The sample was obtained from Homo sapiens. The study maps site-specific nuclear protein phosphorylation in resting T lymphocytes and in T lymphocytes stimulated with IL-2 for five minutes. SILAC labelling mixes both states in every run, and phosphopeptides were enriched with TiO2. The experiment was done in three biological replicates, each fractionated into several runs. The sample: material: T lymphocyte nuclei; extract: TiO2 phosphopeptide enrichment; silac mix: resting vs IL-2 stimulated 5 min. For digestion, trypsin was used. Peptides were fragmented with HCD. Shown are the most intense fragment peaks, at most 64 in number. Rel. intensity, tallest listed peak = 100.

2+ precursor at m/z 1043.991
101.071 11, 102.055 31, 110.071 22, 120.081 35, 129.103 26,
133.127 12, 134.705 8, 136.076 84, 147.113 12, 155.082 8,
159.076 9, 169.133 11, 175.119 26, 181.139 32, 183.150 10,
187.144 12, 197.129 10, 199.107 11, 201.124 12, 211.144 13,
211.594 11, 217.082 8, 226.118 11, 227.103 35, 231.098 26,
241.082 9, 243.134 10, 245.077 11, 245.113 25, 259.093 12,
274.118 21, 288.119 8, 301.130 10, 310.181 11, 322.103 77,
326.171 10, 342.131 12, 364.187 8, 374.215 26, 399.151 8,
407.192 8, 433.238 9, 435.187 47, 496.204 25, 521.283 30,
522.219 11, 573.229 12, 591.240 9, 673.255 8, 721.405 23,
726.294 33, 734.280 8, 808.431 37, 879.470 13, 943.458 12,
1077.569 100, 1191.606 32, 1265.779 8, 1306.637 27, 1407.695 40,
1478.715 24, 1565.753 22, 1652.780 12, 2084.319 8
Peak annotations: [(175.119, "y1"), (374.215, "y3"), (521.283, "y4"), (721.405, "y6"), (808.431, "y7"), (879.470, "y8"), (1077.569, "y10"), (1191.606, "y11"), (1306.637, "y12"), (1407.695, "y13"), (1478.715, "y14"), (1565.753, "y15"), (1652.780, "y16"), (322.103, "b2"), (435.187, "b3"), (522.219, "b4"), (591.240, "b5-H2O"), (407.192, "a3"), (159.076, "int(SA)"), (199.107, "int(PT)"), (201.124, "int(LS)"), (217.082, "int(TD)"), (288.119, "int(ATD)"), (364.187, "int(YLS)"), (101.071, "immonium Q"), (120.081, "immonium F"), (136.076, "immonium Y")]
Suggested sequence: (carb)-DYLSSATDNPTASSLFAQR, confident
Bond coverage: 14 of 18
From protein: Unconventional myosin-Ig (MYO1G, B0I1T2)
Location: 838-856
Observed mass: 2085.967 Da